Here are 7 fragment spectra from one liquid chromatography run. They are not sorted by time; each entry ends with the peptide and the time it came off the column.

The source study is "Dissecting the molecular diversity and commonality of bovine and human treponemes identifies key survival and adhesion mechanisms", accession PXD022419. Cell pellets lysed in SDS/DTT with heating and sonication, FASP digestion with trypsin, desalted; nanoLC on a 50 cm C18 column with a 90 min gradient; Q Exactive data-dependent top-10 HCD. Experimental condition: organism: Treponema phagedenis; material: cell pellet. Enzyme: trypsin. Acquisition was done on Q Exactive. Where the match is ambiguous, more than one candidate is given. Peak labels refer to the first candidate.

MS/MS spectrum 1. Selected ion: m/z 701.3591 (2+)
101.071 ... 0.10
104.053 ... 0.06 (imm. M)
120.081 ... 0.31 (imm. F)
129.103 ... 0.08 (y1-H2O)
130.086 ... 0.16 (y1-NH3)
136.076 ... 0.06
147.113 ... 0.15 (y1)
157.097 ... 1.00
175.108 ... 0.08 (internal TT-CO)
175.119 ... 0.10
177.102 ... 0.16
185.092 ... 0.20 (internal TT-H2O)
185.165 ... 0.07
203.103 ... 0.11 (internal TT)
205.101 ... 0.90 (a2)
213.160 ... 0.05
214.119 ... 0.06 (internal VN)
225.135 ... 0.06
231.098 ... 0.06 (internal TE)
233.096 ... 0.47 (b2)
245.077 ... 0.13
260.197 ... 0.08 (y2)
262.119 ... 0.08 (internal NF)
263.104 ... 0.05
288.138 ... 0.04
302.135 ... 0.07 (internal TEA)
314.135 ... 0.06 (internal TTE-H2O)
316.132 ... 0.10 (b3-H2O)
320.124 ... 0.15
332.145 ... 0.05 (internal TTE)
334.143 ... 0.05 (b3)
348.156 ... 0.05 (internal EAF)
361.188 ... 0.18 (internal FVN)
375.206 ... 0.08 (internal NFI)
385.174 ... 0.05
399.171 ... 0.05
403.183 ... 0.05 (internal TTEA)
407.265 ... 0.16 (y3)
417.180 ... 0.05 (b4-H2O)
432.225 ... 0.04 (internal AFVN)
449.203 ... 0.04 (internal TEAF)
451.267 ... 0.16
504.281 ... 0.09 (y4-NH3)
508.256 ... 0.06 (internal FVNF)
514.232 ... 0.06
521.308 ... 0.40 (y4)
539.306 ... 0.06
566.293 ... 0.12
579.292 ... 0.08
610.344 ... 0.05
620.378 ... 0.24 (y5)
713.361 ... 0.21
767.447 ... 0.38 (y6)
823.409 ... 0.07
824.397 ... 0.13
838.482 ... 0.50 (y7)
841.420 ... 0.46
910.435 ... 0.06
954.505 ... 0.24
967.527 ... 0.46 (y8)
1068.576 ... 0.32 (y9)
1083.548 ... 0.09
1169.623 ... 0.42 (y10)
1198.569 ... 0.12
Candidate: TMTTEAFVNFIK
Match confidence: confident
Likely also present: GFDEIQFDYIR, charge 2, m/z 701.83; its peaks: y1 175.119, b3 320.124, y3 451.267, y4 566.293, y5 713.361, y6 841.420, y7 954.505, y8 1083.548, y9 1198.569
RT: 63.4 min

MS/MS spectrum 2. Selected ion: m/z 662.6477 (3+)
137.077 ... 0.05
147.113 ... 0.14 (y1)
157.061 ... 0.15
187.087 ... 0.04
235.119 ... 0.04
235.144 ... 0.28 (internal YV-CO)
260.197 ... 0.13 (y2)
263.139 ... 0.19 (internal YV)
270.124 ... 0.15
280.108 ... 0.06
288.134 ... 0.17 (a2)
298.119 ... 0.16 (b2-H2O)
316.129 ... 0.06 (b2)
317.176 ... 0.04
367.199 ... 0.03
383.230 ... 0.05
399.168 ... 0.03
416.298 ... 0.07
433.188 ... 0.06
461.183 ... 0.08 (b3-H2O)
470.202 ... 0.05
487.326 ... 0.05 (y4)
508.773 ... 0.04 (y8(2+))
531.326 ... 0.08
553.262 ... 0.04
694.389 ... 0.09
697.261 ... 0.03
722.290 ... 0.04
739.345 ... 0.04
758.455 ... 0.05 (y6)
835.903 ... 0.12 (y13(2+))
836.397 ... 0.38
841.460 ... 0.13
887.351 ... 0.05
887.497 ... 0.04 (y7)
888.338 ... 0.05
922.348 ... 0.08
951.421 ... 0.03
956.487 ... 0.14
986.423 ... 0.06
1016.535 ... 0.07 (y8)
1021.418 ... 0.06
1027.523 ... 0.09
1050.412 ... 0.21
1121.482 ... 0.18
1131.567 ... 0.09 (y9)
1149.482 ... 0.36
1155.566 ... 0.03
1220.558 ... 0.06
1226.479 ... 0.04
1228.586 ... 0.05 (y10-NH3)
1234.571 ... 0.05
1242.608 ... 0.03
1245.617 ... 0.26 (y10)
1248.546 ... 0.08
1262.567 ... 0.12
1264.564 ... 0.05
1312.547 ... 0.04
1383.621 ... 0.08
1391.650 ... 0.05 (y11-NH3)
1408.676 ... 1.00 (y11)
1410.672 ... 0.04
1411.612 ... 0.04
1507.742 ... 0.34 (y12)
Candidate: EWYVYNDEERDQVLK
Match confidence: confident
Likely also present: HPDSFC[Carbamidomethyl]SGAADFYDKLR, charge 3, m/z 662.63; its peaks: b2 235.119, y3 416.298, y4 531.326, y5 694.389, y6 841.460, b8 888.338, y7 956.487, y8 1027.523, y11 1242.608
RT: 49.2 min

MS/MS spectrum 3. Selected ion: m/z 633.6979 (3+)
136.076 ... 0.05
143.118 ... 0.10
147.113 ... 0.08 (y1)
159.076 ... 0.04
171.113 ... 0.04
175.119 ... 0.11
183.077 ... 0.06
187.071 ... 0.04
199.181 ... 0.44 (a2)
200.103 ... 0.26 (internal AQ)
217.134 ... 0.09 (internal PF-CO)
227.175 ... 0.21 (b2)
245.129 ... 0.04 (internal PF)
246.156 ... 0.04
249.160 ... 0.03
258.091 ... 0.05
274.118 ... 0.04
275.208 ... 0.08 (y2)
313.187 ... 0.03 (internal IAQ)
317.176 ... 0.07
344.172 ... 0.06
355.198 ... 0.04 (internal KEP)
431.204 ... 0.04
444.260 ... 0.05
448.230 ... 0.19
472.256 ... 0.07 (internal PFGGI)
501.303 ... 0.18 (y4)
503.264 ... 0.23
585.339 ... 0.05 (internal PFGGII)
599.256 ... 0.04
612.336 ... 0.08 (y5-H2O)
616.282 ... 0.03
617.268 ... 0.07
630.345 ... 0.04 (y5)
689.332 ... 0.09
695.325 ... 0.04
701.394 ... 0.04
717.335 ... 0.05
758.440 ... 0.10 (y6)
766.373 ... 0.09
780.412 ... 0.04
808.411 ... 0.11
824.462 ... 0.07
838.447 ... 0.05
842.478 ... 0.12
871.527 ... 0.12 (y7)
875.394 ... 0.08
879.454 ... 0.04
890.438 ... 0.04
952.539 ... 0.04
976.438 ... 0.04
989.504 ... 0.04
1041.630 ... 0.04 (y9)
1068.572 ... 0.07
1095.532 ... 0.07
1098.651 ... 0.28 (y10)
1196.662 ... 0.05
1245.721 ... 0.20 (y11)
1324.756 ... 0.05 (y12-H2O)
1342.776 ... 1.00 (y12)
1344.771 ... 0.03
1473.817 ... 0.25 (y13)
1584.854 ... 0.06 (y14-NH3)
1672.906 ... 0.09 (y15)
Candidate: LIAQMPFGGIIKEPEKK
Match confidence: confident
Likely also present: GINSHWLLTGEGEPC[Carbamidomethyl]VK, charge 3, m/z 632.98; its peaks: b2 171.113, y4 503.264, y6 689.332, b6 695.325, b7 808.411, y8 875.394, y9 976.438
RT: 50.3 min

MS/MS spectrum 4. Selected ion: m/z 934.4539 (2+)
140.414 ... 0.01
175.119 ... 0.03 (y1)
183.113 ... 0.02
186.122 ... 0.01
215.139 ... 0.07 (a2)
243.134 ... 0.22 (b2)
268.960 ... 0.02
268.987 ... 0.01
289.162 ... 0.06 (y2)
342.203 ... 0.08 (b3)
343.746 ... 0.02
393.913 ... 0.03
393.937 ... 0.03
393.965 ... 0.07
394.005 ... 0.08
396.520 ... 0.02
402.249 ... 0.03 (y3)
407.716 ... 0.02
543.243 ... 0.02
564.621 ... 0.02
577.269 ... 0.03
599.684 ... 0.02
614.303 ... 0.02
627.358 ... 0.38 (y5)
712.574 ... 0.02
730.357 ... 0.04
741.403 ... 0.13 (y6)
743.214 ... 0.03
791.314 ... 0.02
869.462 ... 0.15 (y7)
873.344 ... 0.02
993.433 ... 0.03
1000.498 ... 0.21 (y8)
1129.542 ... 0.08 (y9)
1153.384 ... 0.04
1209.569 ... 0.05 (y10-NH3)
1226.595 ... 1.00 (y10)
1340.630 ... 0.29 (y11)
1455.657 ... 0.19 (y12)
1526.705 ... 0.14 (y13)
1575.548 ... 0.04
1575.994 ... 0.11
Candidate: LEVADNPEMQNPQINR
Match confidence: confident
RT: 42.4 min

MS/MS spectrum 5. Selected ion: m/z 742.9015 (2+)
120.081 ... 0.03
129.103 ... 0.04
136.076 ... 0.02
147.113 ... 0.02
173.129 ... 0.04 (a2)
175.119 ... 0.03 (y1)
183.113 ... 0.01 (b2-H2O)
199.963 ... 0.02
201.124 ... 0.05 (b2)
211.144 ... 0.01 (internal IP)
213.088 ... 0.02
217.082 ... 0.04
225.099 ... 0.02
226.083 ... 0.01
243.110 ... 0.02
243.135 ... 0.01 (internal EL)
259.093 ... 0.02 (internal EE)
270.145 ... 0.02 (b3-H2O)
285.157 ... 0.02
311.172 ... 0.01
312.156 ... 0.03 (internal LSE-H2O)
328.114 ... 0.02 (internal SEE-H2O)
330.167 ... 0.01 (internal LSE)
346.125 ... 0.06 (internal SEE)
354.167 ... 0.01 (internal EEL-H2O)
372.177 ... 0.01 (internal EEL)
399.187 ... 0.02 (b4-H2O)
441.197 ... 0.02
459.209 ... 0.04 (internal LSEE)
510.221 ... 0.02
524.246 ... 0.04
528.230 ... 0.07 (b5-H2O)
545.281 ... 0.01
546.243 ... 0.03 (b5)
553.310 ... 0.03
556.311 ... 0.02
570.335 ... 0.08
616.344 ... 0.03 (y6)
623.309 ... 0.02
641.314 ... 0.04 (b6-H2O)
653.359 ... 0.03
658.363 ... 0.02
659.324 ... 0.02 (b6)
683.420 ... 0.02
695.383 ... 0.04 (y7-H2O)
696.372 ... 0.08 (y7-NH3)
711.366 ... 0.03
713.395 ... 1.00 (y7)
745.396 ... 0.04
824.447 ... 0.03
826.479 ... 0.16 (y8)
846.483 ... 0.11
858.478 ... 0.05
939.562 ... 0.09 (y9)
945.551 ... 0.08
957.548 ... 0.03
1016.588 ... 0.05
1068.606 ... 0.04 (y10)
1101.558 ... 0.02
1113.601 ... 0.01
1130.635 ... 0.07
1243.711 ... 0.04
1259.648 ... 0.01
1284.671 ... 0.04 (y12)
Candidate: SLSEELIPPGTSVR
Match confidence: confident
Likely also present: ESPDVVLSIGQAGGR, charge 2, m/z 742.89; its peaks: b2 217.082, y6 545.281, y7 658.363, y8 745.396, y9 858.478, y10 957.548
RT: 51.1 min

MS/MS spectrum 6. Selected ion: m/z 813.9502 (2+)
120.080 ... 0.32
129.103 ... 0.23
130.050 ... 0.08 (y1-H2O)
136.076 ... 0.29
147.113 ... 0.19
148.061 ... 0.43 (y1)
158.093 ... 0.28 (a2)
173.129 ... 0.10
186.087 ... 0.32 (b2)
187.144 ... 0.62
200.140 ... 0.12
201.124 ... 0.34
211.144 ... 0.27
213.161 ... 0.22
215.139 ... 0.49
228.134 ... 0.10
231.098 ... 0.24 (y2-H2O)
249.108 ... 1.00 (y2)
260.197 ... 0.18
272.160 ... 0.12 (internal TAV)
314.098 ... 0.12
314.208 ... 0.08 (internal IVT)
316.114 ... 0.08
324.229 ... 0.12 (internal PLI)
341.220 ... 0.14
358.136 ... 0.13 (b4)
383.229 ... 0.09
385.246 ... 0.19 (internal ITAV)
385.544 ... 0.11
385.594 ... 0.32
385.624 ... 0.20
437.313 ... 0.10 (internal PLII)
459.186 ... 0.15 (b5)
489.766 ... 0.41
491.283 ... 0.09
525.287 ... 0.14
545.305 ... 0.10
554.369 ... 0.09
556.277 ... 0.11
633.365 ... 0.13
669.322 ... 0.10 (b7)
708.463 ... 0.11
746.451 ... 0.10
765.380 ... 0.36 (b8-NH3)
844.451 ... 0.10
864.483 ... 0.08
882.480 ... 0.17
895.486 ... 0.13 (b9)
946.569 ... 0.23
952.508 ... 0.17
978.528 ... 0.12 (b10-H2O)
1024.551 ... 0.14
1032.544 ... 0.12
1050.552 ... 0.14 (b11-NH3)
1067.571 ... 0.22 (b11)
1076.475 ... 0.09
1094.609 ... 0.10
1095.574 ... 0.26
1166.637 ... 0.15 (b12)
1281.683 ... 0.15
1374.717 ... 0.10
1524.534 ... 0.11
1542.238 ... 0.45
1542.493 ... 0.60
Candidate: NAGDTPLIITAVIVTE
Match confidence: confident
RT: 84.5 min

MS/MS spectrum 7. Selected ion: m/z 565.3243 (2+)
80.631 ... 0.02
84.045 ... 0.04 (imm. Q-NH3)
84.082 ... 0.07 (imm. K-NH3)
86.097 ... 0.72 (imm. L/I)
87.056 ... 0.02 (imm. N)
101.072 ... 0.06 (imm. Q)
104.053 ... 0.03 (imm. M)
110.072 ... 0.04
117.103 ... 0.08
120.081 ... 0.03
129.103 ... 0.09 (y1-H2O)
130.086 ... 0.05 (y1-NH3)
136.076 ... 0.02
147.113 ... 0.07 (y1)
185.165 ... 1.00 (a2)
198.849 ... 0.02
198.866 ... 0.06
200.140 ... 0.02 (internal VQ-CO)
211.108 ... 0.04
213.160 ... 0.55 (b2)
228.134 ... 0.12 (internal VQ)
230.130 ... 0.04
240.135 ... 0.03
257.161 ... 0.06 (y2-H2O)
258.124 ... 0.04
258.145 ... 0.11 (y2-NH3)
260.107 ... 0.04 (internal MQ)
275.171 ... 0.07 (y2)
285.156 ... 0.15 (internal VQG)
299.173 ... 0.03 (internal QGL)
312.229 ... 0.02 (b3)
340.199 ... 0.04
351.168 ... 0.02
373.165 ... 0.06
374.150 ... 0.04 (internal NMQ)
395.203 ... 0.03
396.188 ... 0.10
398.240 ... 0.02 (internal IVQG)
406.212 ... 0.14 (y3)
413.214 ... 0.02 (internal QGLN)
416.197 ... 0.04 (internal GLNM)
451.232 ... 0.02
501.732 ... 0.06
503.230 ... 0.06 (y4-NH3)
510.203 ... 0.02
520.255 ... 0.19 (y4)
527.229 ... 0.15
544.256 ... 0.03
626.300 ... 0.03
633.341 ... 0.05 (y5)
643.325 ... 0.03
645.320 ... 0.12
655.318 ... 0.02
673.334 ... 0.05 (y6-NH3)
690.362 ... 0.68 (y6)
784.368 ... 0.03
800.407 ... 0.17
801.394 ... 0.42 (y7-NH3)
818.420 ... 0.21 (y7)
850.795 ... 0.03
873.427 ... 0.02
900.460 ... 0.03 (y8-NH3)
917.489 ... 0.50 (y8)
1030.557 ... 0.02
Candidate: VIVQGLNMQK
Match confidence: confident
RT: 39.9 min